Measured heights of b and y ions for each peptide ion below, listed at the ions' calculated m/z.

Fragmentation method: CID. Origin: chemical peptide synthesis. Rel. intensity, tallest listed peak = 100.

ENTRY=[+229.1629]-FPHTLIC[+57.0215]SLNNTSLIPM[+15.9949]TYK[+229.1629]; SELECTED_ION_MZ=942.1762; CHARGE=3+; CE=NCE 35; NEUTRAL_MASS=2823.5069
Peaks
376.276 8.0 "y1" | 377.239 4.0 "b1"
442.741 6.0 "y5^2" | 469.787 4.0 "b6^2"
539.339 4.0 "y2" | 593.318 3.0 "b8^2"
599.341 3.0 "y8^2" | 640.387 5.0 "y3"
649.865 2.0 "y9^2" | 706.886 4.0 "y10^2"
712.398 5.0 "b4" | 763.908 5.0 "y11^2"
787.422 2.0 "y4" | 814.427 9.0 "b12^2"
820.450 10.0 "y12^2" | 825.482 3.0 "b5"
857.943 5.0 "b13^2" | 884.475 100.0 "y5"
914.485 30.0 "b14^2" | 971.027 65.0 "b15^2"
997.559 9.0 "y6" | 1057.065 3.0 "y16^2"
1098.597 2.0 "b7" | 1107.589 1.0 "y17^2"
1110.643 2.0 "y7" | 1185.629 1.0 "b8"
1197.675 4.0 "y8" | 1225.126 2.0 "b19^2"
1298.713 2.0 "b9" | 1526.799 1.0 "b11"
1941.047 1.0 "b15"
END

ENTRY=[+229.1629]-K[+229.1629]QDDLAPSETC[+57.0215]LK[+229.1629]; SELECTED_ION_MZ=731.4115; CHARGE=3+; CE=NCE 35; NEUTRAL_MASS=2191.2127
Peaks
358.247 2.0 "b2^2" | 376.276 14.0 "y1"
415.760 37.0 "b3^2" | 473.274 100.0 "b4^2"
489.360 12.0 "y2" | 529.816 41.0 "b5^2"
532.286 27.0 "y7^2" | 565.335 58.0 "b6^2"
567.805 2.0 "y8^2" | 587.428 1.0 "b1"
613.861 4.0 "b7^2" | 649.390 16.0 "y3"
657.377 6.0 "b8^2" | 721.898 1.0 "b9^2"
750.438 20.0 "y4" | 772.422 7.0 "b10^2"
830.514 3.0 "b3" | 852.437 6.0 "b11^2"
879.481 7.0 "y5" | 908.979 3.0 "b12^2"
945.541 6.0 "b4" | 966.513 9.0 "y6"
1058.625 6.0 "b5" | 1063.566 44.0 "y7"
1129.662 27.0 "b6" | 1134.603 5.0 "y8"
1247.687 11.0 "y9" | 1362.714 5.0 "y10"
END

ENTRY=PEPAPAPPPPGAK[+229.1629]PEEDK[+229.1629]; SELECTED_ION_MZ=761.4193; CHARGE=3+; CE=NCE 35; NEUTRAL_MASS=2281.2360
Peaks
227.103 4.3 "b2" | 324.155 2.9 "b3"
376.276 5.7 "y1" | 395.193 15.7 "b4"
563.282 14.3 "b6" | 660.335 1.4 "b7"
714.909 4.3 "y9^2" | 718.909 2.9 "b13^2"
749.388 5.7 "y4" | 763.435 4.3 "y10^2"
811.961 18.6 "y11^2" | 846.441 2.9 "y5"
860.488 94.3 "y12^2" | 896.006 5.7 "y13^2"
896.478 1.4 "b16^2" | 944.533 100.0 "y14^2"
951.493 2.9 "b10" | 953.991 4.3 "b17^2"
980.051 5.7 "y15^2" | 1028.578 17.1 "y16^2"
END